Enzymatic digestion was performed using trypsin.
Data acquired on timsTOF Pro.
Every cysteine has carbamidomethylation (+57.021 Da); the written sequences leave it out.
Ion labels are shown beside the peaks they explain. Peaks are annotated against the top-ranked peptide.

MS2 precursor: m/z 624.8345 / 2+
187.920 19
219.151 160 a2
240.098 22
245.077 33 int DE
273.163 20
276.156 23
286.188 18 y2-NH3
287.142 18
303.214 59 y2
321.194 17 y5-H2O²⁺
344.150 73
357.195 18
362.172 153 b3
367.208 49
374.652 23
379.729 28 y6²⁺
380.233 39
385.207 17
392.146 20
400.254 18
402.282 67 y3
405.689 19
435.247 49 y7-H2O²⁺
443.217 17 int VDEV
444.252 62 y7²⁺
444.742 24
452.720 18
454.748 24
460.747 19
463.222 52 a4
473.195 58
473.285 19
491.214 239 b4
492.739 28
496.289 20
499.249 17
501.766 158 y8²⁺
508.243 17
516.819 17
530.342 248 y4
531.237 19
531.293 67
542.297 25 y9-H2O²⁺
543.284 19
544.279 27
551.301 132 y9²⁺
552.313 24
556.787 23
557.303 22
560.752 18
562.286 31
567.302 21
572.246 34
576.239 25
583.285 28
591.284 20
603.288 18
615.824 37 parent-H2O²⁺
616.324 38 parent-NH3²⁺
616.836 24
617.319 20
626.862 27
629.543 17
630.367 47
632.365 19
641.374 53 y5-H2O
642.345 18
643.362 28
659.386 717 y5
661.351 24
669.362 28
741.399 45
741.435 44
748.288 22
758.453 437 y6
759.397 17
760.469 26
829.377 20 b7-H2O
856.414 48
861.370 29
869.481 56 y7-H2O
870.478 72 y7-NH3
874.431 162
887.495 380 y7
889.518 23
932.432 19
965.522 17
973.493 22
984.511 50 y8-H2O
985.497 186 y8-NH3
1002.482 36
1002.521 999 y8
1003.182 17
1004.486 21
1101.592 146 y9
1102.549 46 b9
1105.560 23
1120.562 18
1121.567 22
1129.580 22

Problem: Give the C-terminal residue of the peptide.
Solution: The residue is lysine (K).

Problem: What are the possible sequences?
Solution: FVDEVEQVRK [0.99]

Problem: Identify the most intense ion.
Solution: m/z 1002.521 is labelled y8, which refers to the last 8 residues (DEVEQVRK), charge 1+.